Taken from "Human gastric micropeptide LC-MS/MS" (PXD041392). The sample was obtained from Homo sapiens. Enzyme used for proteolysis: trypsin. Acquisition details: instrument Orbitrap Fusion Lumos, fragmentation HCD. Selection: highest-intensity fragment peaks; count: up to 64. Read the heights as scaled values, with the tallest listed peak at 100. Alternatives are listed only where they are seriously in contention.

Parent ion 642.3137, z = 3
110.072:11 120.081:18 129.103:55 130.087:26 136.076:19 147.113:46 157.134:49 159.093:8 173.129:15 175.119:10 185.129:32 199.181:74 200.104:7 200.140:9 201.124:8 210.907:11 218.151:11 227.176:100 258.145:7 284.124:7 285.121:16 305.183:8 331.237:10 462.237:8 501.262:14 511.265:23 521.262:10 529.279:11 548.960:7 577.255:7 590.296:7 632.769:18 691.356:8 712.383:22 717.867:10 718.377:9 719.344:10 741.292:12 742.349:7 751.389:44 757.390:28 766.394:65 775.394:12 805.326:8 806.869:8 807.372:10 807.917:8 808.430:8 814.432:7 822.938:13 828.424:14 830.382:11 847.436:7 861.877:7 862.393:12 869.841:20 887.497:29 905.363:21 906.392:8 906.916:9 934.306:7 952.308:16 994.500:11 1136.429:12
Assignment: LAQENM[Oxidation]DLFKEQWEK (high, 99%)
Mass error: +8.1 ppm
Matched intensity: 28%
Backbone bonds with an ion: 9 of 14
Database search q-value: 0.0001
Measured neutral mass: 1923.919 Da
Order not shown by the fragments: L1-A2, N5-L8, W13-E14
Identified fragments:
y1	147.113
y3	462.237
y4	590.296
y5	719.344
y6	847.436
y7	994.500
y11++	742.349
y12++	806.869
b2	185.129
y1-H2O	129.103
y1-NH3	130.087
y2-H2O	258.145
y13-NH3++	862.393
a2	157.134
Imm-F	120.081
Imm-W	159.093
y12++ isotope	807.372